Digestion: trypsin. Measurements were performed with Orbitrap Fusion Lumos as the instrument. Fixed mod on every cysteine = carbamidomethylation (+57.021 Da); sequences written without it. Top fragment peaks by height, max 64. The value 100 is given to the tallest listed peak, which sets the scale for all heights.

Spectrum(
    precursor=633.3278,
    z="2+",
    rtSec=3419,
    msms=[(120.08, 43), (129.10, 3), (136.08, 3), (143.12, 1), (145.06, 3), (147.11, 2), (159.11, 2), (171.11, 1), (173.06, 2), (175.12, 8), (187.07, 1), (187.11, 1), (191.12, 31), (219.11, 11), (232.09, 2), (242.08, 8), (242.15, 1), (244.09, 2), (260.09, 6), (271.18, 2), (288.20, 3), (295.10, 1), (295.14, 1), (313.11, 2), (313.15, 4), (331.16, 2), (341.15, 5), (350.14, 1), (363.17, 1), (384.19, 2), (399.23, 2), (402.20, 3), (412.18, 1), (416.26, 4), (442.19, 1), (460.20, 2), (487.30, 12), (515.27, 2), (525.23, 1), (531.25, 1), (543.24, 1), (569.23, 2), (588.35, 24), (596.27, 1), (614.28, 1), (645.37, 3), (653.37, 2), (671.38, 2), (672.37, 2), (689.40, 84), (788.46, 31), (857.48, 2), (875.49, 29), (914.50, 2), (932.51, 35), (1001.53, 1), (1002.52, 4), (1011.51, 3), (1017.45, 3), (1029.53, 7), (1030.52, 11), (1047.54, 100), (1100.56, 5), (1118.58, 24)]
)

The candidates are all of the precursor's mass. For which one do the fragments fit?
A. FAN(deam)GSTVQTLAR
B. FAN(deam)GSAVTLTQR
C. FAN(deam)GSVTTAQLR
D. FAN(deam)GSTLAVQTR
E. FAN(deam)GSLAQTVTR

Option C. Matched fragment ions of the b and y series: 8 for A, 7 for B, 12 for C, 7 for D and 7 for E.

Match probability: 0.99
Identified fragments: {"175.12": "y1", "288.20": "y2", "416.26": "y3", "487.30": "y4", "588.35": "y5", "689.40": "y6", "788.46": "y7", "875.49": "y8", "932.51": "y9", "1047.54": "y10", "1118.58": "y11", "219.11": "b2", "271.18": "y2-NH3", "399.23": "y3-NH3", "671.38": "y6-H2O", "672.37": "y6-NH3", "857.48": "y8-H2O", "914.50": "y9-H2O", "1029.53": "y10-H2O", "1030.52": "y10-NH3", "515.27": "y10-H2O++", "1100.56": "y11-H2O", "191.12": "a2", "145.06": "GS internal", "159.11": "SV-CO internal", "173.06": "N(deam)G internal", "187.07": "AN(deam) internal", "187.11": "SV internal", "242.08": "N(deam)GS-H2O internal", "242.15": "QL internal", "244.09": "AN(deam)G internal", "260.09": "N(deam)GS internal", "402.20": "TTAQ internal", "120.08": "imm. F"}